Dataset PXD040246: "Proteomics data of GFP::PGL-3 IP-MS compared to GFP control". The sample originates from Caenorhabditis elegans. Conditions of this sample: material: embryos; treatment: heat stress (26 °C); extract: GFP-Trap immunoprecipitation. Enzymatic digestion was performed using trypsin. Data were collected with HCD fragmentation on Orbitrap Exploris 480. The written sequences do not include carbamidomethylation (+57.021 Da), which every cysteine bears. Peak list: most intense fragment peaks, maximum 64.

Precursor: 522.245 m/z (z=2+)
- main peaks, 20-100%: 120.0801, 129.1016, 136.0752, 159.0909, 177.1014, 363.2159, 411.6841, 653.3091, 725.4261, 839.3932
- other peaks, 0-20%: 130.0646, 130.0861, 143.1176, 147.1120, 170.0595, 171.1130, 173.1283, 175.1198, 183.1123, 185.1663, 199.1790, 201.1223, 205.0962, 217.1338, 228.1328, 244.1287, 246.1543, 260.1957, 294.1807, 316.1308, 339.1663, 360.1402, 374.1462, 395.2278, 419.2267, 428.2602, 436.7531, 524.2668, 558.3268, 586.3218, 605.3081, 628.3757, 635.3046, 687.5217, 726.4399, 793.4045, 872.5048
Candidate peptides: {"GFWEETFK": 0.99}
Elemental formula: C51H66N10O14
Explained intensity: 59%
Bonds covered: 6 of 7
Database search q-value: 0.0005
Observed mass: 1042.475 Da
Stretches of unproven order: G1-F2
Labelled peaks:
147.1120,y(1)
294.1807,y(2)
395.2278,y(3)
524.2668,y(4)
653.3091,y(5)
839.3932,y(6)
205.0962,b(2)
129.1016,y(1)-H2O
130.0861,y(1)-NH3
635.3046,y(5)-H2O
411.6841,y(6)-NH3(2+)
177.1014,a(2)
360.1402,EET internal
120.0801,F immonium
159.0909,W immonium